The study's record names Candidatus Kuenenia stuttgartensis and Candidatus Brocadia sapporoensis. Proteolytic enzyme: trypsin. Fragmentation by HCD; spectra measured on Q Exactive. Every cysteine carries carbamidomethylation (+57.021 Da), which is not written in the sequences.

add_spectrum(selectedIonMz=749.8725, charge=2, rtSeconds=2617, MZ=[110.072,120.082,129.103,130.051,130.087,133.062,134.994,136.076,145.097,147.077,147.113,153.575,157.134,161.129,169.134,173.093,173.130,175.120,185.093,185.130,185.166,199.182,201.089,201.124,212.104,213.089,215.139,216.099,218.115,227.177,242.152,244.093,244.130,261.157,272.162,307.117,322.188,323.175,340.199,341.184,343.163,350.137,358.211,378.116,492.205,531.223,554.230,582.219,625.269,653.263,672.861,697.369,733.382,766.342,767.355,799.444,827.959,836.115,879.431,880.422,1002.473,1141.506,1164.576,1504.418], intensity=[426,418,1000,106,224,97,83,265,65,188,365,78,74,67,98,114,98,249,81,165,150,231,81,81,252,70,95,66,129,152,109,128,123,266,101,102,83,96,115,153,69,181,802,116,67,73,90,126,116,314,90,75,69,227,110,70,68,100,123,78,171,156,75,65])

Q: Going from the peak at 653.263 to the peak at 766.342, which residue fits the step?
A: The spacing of 113.079 matches leucine or isoleucine (L/I), whose residue mass is 113.084.

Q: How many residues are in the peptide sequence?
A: Number of residues: 13.

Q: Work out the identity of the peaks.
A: 147.113 [y1 +K]; 261.157 [y2 +N]; 358.211 [y3 +P]; 733.382 [y6 +LFD]; 244.093 [b2 +DQ]; 582.219 [b5 +SNH]; 653.263 [b6 +A]; 766.342 [b7 +I]; 879.431 [b8 +L]; 1141.506 [b10 +FD]; 129.103 [y1-H2O]; 130.087 [y1-NH3]; 244.130 [y2-NH3]; 340.199 [y3-H2O]; 341.184 [y3-NH3]; 216.099 [a2]; 554.230 [a5]; 625.269 [a6]; 322.188 [internal-HAI]; 110.072 [Imm-H]; 120.082 [Imm-F]

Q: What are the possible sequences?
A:
1. DQSNHAILFDPNK | 0.99